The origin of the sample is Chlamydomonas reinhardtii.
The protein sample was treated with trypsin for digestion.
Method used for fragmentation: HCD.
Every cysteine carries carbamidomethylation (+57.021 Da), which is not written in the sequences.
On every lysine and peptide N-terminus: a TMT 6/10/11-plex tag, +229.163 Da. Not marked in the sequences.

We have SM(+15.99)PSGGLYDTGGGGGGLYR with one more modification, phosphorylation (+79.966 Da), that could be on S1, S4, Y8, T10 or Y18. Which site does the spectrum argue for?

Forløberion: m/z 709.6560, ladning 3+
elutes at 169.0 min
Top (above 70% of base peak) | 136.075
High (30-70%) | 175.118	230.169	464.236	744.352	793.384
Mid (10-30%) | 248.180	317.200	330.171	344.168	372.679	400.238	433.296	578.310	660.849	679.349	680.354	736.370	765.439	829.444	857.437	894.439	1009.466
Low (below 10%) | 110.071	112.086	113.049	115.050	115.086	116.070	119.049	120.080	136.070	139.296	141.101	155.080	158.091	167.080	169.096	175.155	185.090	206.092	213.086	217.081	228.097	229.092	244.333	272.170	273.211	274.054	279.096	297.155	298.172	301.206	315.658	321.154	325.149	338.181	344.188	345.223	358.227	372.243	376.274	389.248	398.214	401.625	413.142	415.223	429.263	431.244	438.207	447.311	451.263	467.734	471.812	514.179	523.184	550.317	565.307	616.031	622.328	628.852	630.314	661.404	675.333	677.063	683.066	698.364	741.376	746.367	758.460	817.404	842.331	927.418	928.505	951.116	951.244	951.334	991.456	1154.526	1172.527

Agreement with b1+ at 317.200 and b2+ at 464.236 is found for S4 but not for S1. The signal assigned to b6+ at 842.331 and y12+ at 1172.527 is compatible with S4 and not with Y8. Fits S4, not T10: y10+ at 894.439, y11+ at 1009.466 and y12+ at 1172.527. The site of modification is S4; the peptide is SM(+15.99)PS(+79.97)GGLYDTGGGGGGLYR.

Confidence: near certain, 99%
Assigned peaks:
175.118,y1+
338.181,y2+
451.263,y3+
565.307,y5+
622.328,y6+
679.349,y7+
736.370,y8+
894.439,y10+
1009.466,y11+
1172.527,y12+
317.200,b1+
464.236,b2+
842.331,b6+
158.091,y1-NH3+
321.154,y2-NH3+
991.456,y11-H2O+
1154.526,y12-H2O+
400.238,b2-CH4SO+
630.314,b4-H3PO4+
744.352,b6-H3PO4+
857.437,b7-H3PO4+
115.050,int(GG)
217.081,int(DT)
229.092,int(GGGG)
279.096,int(YD)
112.086,R-NH3 immonium
136.075,Y immonium
230.169,cleaved tag